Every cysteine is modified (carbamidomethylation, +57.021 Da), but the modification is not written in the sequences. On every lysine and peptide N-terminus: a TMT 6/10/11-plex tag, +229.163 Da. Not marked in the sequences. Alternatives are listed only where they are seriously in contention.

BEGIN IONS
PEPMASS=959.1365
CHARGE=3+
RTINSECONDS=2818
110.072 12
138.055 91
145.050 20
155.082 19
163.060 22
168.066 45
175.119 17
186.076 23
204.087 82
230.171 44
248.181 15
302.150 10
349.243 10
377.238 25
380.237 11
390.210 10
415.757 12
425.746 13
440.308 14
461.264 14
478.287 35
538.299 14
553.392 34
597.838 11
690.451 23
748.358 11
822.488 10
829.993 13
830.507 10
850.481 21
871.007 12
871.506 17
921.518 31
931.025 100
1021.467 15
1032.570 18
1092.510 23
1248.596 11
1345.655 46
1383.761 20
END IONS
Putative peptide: FTPPVVN[+1216.4229]VTWLR picked at isotope +1
ID confidence: fairly high
Molecular formula: C123[13C]4H201N20[15N]O53 | Theoretical neutral mass: 2873.3783 Da | Explained intensity: 50% | Protein's organism: Homo sapiens | Observed mass: 2874.388 Da (M+1 peak) | Order not fixed by the main ion series: P3-L11
Annotation:
Y1++	931.025
ox HexNAc fragment	138.055
ox HexNAc	204.087
ox HexNAc-2H2O	168.066
cleaved tag	230.171
b2+	478.287
b1+	377.238
ox HexNAc-H2O	186.076
Y2++	1032.570
y1+	175.119
a1+	349.243

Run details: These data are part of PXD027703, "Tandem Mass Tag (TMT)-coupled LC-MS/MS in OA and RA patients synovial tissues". Source organism: Homo sapiens. Conditions of this sample: run type: fraction series; material: synovial tissue; mixed groups: rheumatoid arthritis pools and osteoarthritis pools; extract: high pH reversed-phase peptide fraction. enzyme=trypsin. The instrument was Q Exactive, and the fragmentation method was HCD.